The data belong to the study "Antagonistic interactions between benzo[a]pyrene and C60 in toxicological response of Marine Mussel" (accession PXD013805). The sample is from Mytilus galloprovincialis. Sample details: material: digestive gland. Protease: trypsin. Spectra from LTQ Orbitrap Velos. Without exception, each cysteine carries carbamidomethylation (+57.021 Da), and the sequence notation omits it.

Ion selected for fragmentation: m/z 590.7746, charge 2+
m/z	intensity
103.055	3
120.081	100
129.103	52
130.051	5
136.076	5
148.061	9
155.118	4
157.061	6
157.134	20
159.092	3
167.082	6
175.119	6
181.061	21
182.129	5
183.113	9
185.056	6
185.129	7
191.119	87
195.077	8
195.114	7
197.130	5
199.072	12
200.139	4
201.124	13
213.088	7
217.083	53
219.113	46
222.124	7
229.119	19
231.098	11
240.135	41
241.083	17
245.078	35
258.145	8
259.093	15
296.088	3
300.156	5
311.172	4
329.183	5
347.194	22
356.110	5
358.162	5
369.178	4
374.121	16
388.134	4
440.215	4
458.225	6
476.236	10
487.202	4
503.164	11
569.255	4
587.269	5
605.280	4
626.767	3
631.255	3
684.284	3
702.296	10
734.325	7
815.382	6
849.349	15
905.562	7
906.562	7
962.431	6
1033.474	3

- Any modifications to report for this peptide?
  No, none to report.

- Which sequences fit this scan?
  FAIDEEEKAE
How sure: 0.99
Lower-ranked matches: -

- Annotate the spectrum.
    120.081 immonium F
  191.119 a2
  219.113 b2
  347.194 y3
  374.121 int. DEE
  849.349 y7
  503.164 int. DEEE
  476.236 y4
  148.061 y1
  734.325 y6
  458.225 y4-H2O
  356.110 int. DEE-H2O
  329.183 y3-H2O
  300.156 int. AID
  587.269 y5-H2O
  358.162 int. IDE
  130.051 y1-H2O
  487.202 int. IDEE
  388.134 int. EEE
  605.280 y5
  1033.474 b9

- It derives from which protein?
  Uncharacterized protein (MGAL_10B028656, A0A8B6HRB9), residues 767 to 776.